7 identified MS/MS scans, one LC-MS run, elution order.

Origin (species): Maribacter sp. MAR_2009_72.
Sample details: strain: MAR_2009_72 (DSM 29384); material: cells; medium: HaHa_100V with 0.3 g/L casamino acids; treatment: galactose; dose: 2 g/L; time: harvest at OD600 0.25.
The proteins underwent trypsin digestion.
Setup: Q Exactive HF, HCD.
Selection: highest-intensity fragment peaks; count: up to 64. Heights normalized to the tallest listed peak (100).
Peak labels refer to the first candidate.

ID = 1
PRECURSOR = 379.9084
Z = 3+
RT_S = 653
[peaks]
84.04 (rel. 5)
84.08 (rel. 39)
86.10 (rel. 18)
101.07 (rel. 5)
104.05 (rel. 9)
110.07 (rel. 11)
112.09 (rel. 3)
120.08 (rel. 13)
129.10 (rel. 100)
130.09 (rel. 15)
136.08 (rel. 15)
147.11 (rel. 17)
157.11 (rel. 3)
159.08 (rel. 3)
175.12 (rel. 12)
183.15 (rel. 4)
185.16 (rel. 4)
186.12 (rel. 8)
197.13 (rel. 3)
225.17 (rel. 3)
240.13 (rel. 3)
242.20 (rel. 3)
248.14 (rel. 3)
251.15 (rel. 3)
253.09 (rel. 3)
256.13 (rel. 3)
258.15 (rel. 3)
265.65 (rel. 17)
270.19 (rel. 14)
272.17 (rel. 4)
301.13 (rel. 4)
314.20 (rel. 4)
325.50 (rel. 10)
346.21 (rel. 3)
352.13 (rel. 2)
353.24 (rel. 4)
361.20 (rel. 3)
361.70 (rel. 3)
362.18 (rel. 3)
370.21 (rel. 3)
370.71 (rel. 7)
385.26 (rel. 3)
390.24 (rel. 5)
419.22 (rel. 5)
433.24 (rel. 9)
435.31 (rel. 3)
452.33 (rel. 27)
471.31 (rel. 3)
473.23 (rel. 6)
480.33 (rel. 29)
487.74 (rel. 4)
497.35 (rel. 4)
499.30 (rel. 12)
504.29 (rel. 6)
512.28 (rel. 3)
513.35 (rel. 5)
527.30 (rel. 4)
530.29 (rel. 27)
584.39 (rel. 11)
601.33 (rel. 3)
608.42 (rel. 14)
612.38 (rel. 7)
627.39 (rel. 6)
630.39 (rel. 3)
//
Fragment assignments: y(1)-H2O = 129.10 | imm(K-NH3) = 84.08 | b(4) = 480.33 | a(4) = 452.33 | y(5) = 530.29 | imm(L/I) = 86.10 | y(1) = 147.11 | y(5)²⁺ = 265.65 | y(1)-NH3 = 130.09 | b(5) = 608.42 | b(2) = 270.19 | b(3)-H2O²⁺ = 175.12 | y(4) = 433.24 | imm(Q) = 101.07 | imm(Q-NH3) = 84.04 | b(6)²⁺ = 353.24 | a(2) = 242.20 | internal PSA = 256.13 | imm(R-NH3) = 112.09 | y(3) = 346.21 | y(5)-H2O = 512.28 | y(2)-NH3 = 258.15
Best candidate: RIPLKPSAQK
P(correct): 99%

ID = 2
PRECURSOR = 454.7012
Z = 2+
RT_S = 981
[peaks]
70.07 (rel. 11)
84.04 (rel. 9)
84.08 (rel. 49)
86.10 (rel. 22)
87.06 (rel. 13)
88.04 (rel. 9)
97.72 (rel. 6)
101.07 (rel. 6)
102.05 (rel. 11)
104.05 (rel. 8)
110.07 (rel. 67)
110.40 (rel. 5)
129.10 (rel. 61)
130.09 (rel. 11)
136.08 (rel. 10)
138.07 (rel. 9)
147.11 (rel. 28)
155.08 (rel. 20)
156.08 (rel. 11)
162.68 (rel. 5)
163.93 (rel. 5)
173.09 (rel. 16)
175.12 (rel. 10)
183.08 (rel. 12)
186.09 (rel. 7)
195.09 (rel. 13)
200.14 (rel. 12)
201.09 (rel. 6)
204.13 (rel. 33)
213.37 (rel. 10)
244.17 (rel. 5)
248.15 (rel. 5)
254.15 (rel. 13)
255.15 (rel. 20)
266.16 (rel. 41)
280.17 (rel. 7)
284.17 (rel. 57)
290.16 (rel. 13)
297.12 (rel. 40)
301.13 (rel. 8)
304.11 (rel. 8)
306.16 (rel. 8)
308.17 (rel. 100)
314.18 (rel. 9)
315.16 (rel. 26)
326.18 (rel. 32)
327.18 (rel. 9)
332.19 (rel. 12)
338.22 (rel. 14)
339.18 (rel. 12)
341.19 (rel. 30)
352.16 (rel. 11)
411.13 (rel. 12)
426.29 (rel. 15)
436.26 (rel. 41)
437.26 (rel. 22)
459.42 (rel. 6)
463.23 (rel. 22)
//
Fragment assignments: y(1)-H2O = 129.10 | imm(K-NH3) = 84.08 | b(3)-H2O = 297.12 | y(2) = 204.13 | y(1) = 147.11 | y(3)-NH3 = 315.16 | y(4) = 463.23 | a(2) = 173.09 | imm(N) = 87.06 | y(3) = 332.19 | b(2)-H2O = 183.08 | y(1)-NH3 = 130.09 | a(1) = 102.05 | imm(E-H2O) = 84.04 | y(3)-H2O = 314.18 | imm(M) = 104.05 | imm(Q) = 101.07 | b(2) = 201.09
Best candidate: EANMMQGK
P(correct): 99%

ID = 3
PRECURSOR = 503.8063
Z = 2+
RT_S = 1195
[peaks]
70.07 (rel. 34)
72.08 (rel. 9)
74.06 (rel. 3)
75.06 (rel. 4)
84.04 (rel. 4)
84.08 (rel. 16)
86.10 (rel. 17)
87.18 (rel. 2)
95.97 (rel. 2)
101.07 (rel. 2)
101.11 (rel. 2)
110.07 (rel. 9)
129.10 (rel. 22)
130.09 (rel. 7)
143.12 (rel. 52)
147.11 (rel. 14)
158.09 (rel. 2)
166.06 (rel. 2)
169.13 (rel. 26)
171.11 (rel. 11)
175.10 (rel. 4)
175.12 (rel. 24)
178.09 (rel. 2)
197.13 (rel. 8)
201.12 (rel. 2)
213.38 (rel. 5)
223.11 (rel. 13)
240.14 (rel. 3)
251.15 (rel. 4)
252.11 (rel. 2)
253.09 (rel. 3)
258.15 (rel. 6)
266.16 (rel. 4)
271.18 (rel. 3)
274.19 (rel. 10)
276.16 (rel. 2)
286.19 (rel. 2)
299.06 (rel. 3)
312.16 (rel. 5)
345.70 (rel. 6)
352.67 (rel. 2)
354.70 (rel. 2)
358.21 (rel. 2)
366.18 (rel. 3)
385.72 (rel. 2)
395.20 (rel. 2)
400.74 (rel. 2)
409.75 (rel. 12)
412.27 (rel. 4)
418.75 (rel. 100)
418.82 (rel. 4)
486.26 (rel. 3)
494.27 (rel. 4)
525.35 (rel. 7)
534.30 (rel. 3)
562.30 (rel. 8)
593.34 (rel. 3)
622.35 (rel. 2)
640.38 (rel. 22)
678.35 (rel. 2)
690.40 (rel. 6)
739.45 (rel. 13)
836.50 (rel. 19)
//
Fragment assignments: y(7)²⁺ = 418.75 | a(2) = 143.12 | imm(P) = 70.07 | internal PV-CO = 169.13 | y(1)-H2O = 129.10 | y(5) = 640.38 | y(7) = 836.50 | imm(L/I) = 86.10 | imm(K-NH3) = 84.08 | y(1) = 147.11 | y(6) = 739.45 | y(7)-H2O²⁺ = 409.75 | b(2) = 171.11 | imm(H) = 110.07 | imm(V) = 72.08 | internal PV = 197.13 | internal PVDLH = 562.30 | y(1)-NH3 = 130.09 | y(4) = 525.35 | internal PVDLHK = 690.40 | internal PVD = 312.16 | y(3) = 412.27 | internal HK = 266.16 | internal DLHK = 494.27 | internal LH = 251.15 | internal DLH = 366.18 | imm(K) = 101.11
Best candidate: GIPVDLHKK
P(correct): 99%

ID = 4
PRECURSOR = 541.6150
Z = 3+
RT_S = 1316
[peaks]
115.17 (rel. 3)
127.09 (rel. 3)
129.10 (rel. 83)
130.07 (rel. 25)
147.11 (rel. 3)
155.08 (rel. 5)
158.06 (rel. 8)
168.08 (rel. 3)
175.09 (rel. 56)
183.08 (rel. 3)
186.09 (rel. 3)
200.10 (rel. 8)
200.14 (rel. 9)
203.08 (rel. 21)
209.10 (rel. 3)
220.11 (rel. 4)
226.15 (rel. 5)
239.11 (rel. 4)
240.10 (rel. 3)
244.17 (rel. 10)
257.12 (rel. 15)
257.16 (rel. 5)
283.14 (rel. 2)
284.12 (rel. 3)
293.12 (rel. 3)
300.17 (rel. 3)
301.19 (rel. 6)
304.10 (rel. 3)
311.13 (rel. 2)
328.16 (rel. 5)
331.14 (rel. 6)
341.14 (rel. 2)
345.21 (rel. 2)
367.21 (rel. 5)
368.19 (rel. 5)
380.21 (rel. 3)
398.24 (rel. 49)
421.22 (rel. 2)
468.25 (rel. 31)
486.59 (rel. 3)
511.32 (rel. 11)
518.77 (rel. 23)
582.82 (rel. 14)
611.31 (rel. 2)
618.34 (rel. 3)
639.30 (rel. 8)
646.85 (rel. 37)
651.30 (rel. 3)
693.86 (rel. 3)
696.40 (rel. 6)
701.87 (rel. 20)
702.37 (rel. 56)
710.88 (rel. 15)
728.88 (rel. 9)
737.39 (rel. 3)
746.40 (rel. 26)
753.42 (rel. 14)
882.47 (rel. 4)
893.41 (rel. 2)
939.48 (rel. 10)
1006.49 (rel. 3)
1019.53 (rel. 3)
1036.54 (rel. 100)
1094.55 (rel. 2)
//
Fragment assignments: y(11) = 1036.54 | y(1)-H2O = 129.10 | a(2) = 175.09 | y(15)-NH3²⁺ = 702.37 | y(4) = 398.24 | y(14)²⁺ = 646.85 | y(16)²⁺ = 746.40 | y(11)²⁺ = 518.77 | b(2) = 203.08 | y(15)-H2O²⁺ = 701.87 | y(15)²⁺ = 710.88 | internal AQG = 257.12 | y(8) = 753.42 | y(12)²⁺ = 582.82 | y(5) = 511.32 | y(2) = 244.17 | y(10) = 939.48 | internal AK = 200.14 | internal AQ = 200.10 | y(3) = 301.19 | b(3) = 331.14 | y(7) = 696.40 | internal AQGA = 328.16 | internal GAK = 257.16 | y(2)-H2O = 226.15 | internal PG = 155.08 | y(9) = 882.47 | y(13)²⁺ = 618.34 | internal PGE = 284.12 | internal QG = 186.09 | y(16)-H2O²⁺ = 737.39 | internal PG-CO = 127.09 | y(1) = 147.11 | internal PGEG = 341.14
Best candidate: MAQGAKPGEGGQLPGPK
P(correct): 99%

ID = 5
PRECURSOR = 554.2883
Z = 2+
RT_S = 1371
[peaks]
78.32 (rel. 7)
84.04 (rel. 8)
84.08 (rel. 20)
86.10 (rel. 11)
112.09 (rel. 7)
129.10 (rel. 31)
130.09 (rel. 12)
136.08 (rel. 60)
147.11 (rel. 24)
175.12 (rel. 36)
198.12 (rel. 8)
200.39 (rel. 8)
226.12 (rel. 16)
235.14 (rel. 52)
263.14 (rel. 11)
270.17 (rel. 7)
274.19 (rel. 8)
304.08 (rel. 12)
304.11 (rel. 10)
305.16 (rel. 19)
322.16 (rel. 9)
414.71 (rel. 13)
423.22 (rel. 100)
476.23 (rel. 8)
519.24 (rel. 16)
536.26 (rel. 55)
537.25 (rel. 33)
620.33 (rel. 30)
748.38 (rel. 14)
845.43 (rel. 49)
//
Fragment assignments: y(8)²⁺ = 423.22 | imm(Y) = 136.08 | a(2) = 235.14 | y(8) = 845.43 | y(1)-H2O = 129.10 | y(6) = 620.33 | y(1) = 147.11 | imm(K-NH3) = 84.08 | internal PQ = 226.12 | y(7) = 748.38 | y(8)-NH3²⁺ = 414.71 | y(1)-NH3 = 130.09 | imm(L/I) = 86.10 | b(2) = 263.14 | internal SES = 304.11 | internal PQ-CO = 198.12 | imm(E-H2O) = 84.04
Best candidate: YVPQSESGLK
P(correct): 90%

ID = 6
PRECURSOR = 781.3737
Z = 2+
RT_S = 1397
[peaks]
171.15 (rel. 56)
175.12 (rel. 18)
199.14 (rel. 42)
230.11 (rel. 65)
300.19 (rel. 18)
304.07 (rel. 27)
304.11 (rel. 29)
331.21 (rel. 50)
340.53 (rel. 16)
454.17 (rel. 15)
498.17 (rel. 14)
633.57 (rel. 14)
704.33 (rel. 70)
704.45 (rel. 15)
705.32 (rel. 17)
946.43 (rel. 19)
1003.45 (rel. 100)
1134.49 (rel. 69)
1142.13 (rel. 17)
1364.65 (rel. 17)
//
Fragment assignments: y(11) = 1003.45 | y(8) = 704.33 | y(12) = 1134.49 | internal TQ = 230.11 | a(2) = 171.15 | y(3) = 331.21 | b(2) = 199.14 | y(10) = 946.43 | y(1) = 175.12 | b(3) = 300.19
Best candidate: VVTQMGNQGGSGDGVR
P(correct): 99%

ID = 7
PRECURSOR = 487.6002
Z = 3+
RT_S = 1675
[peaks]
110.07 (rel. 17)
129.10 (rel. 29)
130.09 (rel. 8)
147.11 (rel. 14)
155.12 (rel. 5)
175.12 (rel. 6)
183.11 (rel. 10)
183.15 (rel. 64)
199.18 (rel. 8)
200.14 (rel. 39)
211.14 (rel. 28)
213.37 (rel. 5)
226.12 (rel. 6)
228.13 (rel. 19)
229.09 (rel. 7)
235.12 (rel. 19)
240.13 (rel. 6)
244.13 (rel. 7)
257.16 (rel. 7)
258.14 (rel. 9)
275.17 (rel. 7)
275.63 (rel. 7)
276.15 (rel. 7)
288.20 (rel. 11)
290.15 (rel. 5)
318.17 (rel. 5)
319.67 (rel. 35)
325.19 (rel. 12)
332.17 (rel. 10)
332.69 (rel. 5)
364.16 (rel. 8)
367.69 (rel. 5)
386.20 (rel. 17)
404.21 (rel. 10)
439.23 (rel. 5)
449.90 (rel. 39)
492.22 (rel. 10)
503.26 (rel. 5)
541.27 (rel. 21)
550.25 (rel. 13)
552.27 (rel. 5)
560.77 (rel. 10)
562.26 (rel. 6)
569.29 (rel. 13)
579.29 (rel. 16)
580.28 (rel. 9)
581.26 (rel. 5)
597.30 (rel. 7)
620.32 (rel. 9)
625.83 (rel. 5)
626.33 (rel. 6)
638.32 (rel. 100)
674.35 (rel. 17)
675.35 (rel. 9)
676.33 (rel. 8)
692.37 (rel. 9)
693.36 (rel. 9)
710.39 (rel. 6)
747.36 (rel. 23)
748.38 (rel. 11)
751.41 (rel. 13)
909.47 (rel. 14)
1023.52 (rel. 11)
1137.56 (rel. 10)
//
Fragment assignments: y(5) = 638.32 | a(2) = 183.15 | y(12)³⁺ = 449.90 | internal LN-CO = 200.14 | y(5)²⁺ = 319.67 | y(1)-H2O = 129.10 | b(2) = 211.14 | y(4) = 541.27 | internal PH = 235.12 | internal LN = 228.13 | y(12)²⁺ = 674.35 | imm(H) = 110.07 | y(3)-H2O = 386.20 | y(1) = 147.11 | y(10)²⁺ = 569.29 | y(6) = 751.41 | internal PLN = 325.19 | y(9) = 1023.52 | y(10)-NH3²⁺ = 560.77 | internal PHEQ = 492.22 | y(3) = 404.21 | y(10) = 1137.56 | b(7)-NH3 = 693.36 | b(7)-H2O = 692.37 | y(5)-H2O = 620.32 | y(2)-NH3 = 258.14 | y(1)-NH3 = 130.09 | internal PHE = 364.16 | y(2) = 275.17 | internal NN = 229.09 | y(2)-H2O = 257.16 | y(11)²⁺+i = 626.33 | b(7) = 710.39 | internal PLNN = 439.23 | y(11)²⁺ = 625.83 | y(9)-H2O²⁺ = 503.26 | y(6)-NH3²⁺ = 367.69
Best candidate: IPLNNGTLPHEQK
P(correct): 99%